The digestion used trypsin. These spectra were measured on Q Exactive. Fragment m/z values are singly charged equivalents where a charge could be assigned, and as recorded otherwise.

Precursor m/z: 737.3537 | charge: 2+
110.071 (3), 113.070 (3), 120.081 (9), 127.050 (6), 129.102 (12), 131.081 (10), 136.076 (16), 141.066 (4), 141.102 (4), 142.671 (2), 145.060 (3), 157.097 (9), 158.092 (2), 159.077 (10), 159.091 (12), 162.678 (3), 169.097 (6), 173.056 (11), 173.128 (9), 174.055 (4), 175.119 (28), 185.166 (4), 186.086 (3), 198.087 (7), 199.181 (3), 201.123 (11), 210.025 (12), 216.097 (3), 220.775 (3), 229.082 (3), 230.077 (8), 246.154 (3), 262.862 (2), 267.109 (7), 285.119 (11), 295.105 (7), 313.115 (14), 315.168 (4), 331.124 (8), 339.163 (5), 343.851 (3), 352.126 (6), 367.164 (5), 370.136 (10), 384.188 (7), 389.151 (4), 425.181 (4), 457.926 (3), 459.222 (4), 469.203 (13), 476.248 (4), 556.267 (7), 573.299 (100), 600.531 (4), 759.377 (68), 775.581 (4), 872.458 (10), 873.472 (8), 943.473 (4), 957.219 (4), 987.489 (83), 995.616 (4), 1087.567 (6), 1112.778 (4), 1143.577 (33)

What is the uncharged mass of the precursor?
1472.693 Da, the result of (m/z minus 1.00728) times 2.

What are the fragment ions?
  175.119 y1 +R
  476.248 y4 +ATE
  573.299 y5 +P
  759.377 y6 +W
  872.458 y7 +I
  987.489 y8 +D
  1143.577 y10 +GV
  173.056 b2 +GD
  230.077 b3 +G
  331.124 b4 +T
  158.092 y1-NH3
  459.222 y4-NH3
  556.267 y5-NH3
  313.115 b4-H2O
  370.136 b5-H2O
  469.203 b6-H2O
  145.060 a2
  129.102 int(GV-CO)
  131.081 int(GT-CO)
  141.066 int(GT-H2O)
  141.102 int(PA-CO)
  157.097 int(GV)
  159.077 int(GT)
  169.097 int(PA)
  198.087 int(GTG-H2O)
  216.097 int(GTG)
  315.168 int(GTGV)
  159.091 Imm-W

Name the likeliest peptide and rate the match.
GDGTGVDIWPATER
Conf.: confident, 99%
Could also be: none in contention

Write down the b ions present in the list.
b2, b3 and b4.

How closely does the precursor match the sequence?
Since the calculated m/z is 737.3521, the error works out to +2.2 ppm.